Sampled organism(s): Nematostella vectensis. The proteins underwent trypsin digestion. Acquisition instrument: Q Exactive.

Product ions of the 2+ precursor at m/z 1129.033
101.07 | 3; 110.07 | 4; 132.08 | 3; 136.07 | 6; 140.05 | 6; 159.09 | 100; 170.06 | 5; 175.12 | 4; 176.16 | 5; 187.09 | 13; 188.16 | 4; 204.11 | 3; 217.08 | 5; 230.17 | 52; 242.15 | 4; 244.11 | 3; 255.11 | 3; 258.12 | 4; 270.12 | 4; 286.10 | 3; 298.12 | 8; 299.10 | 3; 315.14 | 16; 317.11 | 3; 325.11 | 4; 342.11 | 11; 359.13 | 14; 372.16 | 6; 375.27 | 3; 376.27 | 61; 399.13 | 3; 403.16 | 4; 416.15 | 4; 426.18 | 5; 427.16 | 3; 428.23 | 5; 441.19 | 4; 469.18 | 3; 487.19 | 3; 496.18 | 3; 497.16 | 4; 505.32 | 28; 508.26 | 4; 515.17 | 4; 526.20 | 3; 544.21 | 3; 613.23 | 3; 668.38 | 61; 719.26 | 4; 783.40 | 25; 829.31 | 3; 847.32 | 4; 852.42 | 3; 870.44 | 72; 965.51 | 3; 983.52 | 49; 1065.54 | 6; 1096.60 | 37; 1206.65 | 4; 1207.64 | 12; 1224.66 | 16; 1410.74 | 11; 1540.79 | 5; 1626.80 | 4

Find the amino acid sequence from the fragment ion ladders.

Precursor record: m/z 1129.033 | charge 2+ | neutral mass 2256.051 Da.

y-ion series, C-terminus onward, starting at 19.018 (water plus a proton):
y1 376.27: +357.25 = K(+229.16)
y2 505.32: +129.05 = E
y3 668.38: +163.06 = Y
y4 783.40: +115.02 = D
y5 870.44: +87.04 = S
y6 983.52: +113.08 = L/I
y7 1096.60: +113.08 = L/I
y8 1224.66: +128.06 = Q
y9 1410.74: +186.08 = W
y11 1626.80: +216.06 = a gap consistent with D + T, or E + S
Delta mass, final y ion to intact peptide (MH+): 630.26 = a stretch of undetermined residues

b-ion series, N-terminus onward, starting at 1.007 (a proton):
b 315.14: +314.13 = a gap consistent with Q + W
b 372.16: +57.02 = G
b 487.19: +115.03 = D
b 544.21: +57.02 = G
b 847.32: +303.11 = a stretch of undetermined residues

The complement of y 1626.80 lies 87.06 from b 544.21: S

Combined: [314.13 Da]GDGS[216.06 Da]WQLLSDYEK(tmt). These steps give only the mass of each gap. L is written for L/I.

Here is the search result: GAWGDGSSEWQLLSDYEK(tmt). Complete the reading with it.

Gap 314.13 -> GAW (314.138)
Gap 216.06 -> SE (216.075)
Calculated mass 2256.054 Da; observed 2256.051 Da.

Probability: 0.99
Fragment matches: [(101.07, "a2"), (136.07, "Y immonium"), (159.09, "W immonium"), (217.08, "internal-SE"), (230.17, "tag ion"), (242.15, "internal-QL"), (244.11, "internal-WG"), (258.12, "internal-AW"), (315.14, "b3"), (317.11, "internal-GDGS"), (359.13, "internal-WGD"), (372.16, "b4"), (376.27, "y1"), (403.16, "internal-SEW"), (416.15, "internal-WGDG"), (428.23, "internal-WQL"), (469.18, "b5-H2O"), (487.19, "b5"), (505.32, "y2"), (526.20, "b6-H2O"), (544.21, "b6"), (613.23, "b7-H2O"), (668.38, "y3"), (783.40, "y4"), (829.31, "b9-H2O"), (847.32, "b9"), (852.42, "y5-H2O"), (870.44, "y5"), (965.51, "y6-H2O"), (983.52, "y6"), (1096.60, "y7"), (1206.65, "y8-H2O"), (1207.64, "y8-NH3"), (1224.66, "y8"), (1410.74, "y9"), (1626.80, "y11")]